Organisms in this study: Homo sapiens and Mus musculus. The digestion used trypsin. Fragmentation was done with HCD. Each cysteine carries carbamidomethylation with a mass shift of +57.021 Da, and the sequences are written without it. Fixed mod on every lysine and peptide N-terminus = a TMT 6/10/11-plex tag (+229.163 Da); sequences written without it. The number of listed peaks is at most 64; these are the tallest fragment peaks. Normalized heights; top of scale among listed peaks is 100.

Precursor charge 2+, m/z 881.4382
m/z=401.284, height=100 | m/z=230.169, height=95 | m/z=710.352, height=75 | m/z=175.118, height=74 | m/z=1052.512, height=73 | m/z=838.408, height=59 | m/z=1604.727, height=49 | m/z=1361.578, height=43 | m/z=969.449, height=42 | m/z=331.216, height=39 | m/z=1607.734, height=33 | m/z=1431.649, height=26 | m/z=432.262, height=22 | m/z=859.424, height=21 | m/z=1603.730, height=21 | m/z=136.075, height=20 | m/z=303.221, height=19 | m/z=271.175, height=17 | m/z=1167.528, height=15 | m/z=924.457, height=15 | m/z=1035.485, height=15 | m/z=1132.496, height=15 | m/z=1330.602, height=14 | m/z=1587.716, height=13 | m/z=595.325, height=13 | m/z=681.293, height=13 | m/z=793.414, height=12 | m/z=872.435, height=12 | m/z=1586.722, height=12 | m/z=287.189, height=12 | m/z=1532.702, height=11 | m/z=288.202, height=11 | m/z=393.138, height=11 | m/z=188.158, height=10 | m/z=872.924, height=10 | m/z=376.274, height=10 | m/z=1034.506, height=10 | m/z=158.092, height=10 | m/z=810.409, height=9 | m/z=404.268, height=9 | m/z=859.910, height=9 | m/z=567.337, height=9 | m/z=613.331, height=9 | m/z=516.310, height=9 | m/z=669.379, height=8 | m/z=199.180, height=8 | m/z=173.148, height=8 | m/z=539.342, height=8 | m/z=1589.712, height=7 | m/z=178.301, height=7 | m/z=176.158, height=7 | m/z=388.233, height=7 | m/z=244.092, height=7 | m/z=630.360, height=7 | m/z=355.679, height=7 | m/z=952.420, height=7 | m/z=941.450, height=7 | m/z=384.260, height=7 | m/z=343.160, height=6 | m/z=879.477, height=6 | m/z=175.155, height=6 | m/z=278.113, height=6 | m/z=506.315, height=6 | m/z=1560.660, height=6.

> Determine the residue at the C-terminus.
Residue: arginine (R).

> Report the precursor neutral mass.
The m/z less the proton mass (1.00728), all multiplied by 2, is 1760.862 Da.

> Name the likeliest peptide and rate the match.
TTYDQMYNDLLR - 99%

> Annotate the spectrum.
  136.075 immonium Y
  158.092 y1-NH3
  175.118 y1
  230.169 intact tag
  244.092 internal DQ
  271.175 y2-NH3
  278.113 internal YN
  288.202 y2
  303.221 a1
  331.216 b1
  343.160 internal NDL
  384.260 y3-NH3
  393.138 internal YND
  401.284 y3
  404.268 a2
  432.262 b2
  516.310 y4
  595.325 b3
  613.331 y5-NH3
  710.352 b4
  793.414 y6
  810.409 a5
  838.408 b5
  872.924 precursor-NH3 2+
  924.457 y7
  941.450 a6
  952.420 b6-NH3
  969.449 b6
  1034.506 y8-H2O
  1035.485 y8-NH3
  1052.512 y8
  1167.528 y9
  1330.602 y10
  1361.578 b9
  1431.649 y11

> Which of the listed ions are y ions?
y1, y2, y3, y4, y6, y7, y8, y9, y10 and y11.